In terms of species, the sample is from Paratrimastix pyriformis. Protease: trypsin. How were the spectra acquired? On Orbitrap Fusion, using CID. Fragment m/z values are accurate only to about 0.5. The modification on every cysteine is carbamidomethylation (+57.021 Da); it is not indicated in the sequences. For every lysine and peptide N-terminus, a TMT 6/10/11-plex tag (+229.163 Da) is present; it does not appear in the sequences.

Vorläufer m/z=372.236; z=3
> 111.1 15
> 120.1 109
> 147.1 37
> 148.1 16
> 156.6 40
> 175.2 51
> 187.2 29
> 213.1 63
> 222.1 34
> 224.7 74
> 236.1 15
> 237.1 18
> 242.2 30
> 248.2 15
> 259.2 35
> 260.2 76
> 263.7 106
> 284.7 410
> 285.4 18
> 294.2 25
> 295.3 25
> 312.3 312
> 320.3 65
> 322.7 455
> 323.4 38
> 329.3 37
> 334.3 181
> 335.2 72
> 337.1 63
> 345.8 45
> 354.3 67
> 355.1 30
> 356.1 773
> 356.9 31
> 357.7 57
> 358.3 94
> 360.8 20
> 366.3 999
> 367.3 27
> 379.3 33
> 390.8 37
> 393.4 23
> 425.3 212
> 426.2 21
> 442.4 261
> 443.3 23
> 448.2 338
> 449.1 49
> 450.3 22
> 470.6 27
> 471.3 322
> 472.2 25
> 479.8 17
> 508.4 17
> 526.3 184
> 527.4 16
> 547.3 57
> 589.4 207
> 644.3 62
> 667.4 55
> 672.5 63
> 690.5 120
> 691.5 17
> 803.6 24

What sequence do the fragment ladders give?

The precursor ion at m/z 372.236 carries charge 3+, so its neutral mass is 1113.686 Da.

y ladder, read from the C-terminal end, beginning with water plus a proton (19.018):
y1 175.2: +156.2 = R
y2 312.3: +137.1 = H
y3 425.3: +113.0 = L/I
y4 526.3: +101.0 = T
Gap from the last y ion to MH+: 588.4 = a stretch that the mass alone does not identify

b series, N-terminal end first, starting from the mass of a proton (1.007):
b1 329.3: +328.3 = V with the terminal +229.16
b2 442.4: +113.1 = L/I
b3 589.4: +147.0 = F
b4 690.5: +101.1 = T
b5 803.6: +113.1 = L/I
Mass difference, last b ion to MH+ minus H2O: 293.1 = a gap consistent with H + R

VLFTIHR, calculated mass 1113.686 Da, is the peptide that was matched. Telling L from I takes more than these masses.

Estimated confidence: 0.99
Ion assignments: F immonium (120.1), y2(2+) (156.6), y1 (175.2), y4(2+) (263.7), y2 (312.3), b1 (329.3), b4(2+) (345.8), precursor-H2O(3+) (366.3), y3 (425.3), y3 iso1 (426.2), b2 (442.4), b2 iso1 (443.3), y4 (526.3), y4 iso1 (527.4), b3 (589.4), b4-H2O (672.5), b4 (690.5), b4 iso1 (691.5), b5 (803.6)